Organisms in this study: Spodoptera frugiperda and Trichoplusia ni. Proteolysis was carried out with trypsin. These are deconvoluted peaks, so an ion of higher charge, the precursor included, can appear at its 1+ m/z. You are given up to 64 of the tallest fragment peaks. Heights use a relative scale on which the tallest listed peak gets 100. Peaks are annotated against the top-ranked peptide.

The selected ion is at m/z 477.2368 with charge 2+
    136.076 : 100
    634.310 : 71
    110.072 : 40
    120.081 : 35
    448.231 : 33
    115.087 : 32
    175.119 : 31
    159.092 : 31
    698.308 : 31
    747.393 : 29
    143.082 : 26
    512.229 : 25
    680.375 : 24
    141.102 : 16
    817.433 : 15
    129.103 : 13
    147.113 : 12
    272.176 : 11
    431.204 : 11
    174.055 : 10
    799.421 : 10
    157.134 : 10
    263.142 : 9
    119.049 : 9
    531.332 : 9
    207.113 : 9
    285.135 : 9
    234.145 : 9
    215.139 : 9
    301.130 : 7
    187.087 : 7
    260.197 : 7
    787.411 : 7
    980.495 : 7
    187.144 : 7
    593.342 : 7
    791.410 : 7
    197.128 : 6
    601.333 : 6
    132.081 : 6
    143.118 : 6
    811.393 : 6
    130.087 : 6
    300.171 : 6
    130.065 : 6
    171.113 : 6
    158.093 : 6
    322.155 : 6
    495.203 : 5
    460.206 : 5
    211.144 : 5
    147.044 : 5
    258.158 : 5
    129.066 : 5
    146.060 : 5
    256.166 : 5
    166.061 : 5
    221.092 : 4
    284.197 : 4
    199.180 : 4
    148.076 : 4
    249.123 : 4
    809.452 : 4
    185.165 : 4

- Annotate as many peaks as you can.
  175.119 -> y1 +R, 322.155 -> y2 +M(ox), 512.229 -> y3 +W(kyn), 698.308 -> y4 +W, 811.393 -> y5 +L, 143.082 -> b2 +AA, 256.166 -> b3 +L, 158.093 -> y1-NH3, 258.158 -> y2-CH4SO, 448.231 -> y3-CH4SO, 495.203 -> y3-NH3, 634.310 -> y4-CH4SO, 747.393 -> y5-CH4SO, 115.087 -> a2, 159.092 -> Imm-W

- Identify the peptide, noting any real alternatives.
  AALWW(kyn)M(ox)R (prob. 90%)

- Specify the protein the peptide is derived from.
  Bifunctional purine biosynthesis protein ATIC (SFRICE_001796, A0A2H1W273, Spodoptera frugiperda), residues 463 to 469 (other genes whose proteins hold it: 2).